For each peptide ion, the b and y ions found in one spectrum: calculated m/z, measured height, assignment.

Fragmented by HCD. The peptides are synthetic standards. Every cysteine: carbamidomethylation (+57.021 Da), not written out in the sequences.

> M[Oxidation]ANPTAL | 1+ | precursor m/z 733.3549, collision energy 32
(203.139 5) y2+
(219.080 99) b2+
(304.187 8) y3+
(333.123 75) b3+
(401.239 100) y4+
(430.175 4) b4+
(515.282 9) y5+
(531.223 11) b5+
(602.260 10) b6+

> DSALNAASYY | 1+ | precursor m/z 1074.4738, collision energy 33
(182.081 4) y1+
(203.066 8) b2+
(274.103 69) b3+
(345.145 27) y2+
(387.187 39) b4+
(432.177 6) y3+
(501.230 18) b5+
(503.214 4) y4+
(572.267 100) b6+
(574.251 3) y5+
(643.305 26) b7+
(730.337 10) b8+
(893.400 5) b9+

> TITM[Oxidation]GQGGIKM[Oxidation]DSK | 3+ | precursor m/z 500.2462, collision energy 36
(147.113 26) y1+
(215.139 39) b2+
(234.145 100) y2+
(248.607 2) y4++
(349.172 12) y3+
(426.218 4) y8++
(496.207 23) y4+
(518.758 26) y10++
(592.276 16) y11++
(624.302 22) y5+
(633.297 3) b12++
(642.800 23) y12++
(705.324 3) b7+
(737.386 3) y6+
(794.408 11) y7+
(851.429 37) y8+
(1036.509 37) y10+

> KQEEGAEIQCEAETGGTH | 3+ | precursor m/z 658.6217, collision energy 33
(129.066 5) y2++
(156.077 100) y1+
(257.124 8) y2+
(257.161 2) b2+
(314.146 9) y3+
(322.156 1) b6++
(371.167 16) y4+
(386.203 4) b3+
(386.677 3) b7++
(443.219 1) b8++
(472.215 22) y5+
(515.246 3) b4+
(572.267 3) b5+
(601.258 14) y6+
(643.305 14) b6+
(672.295 20) y7+
(772.347 38) b7+
(801.337 8) y8+
(802.349 3) b14++
(885.431 15) b8+
(961.368 13) y9+
(1013.490 4) b9+

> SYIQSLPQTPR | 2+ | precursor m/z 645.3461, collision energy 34
(175.119 3) y1+
(251.103 43) b2+
(272.172 11) y2+
(299.669 7) y5++
(364.187 8) b3+
(373.219 5) y3+
(492.245 1) b4+
(501.278 3) y4+
(579.277 2) b5+
(598.331 100) y5+
(711.415 19) y6+
(798.447 69) y7+
(926.505 51) y8+
(1039.589 14) y9+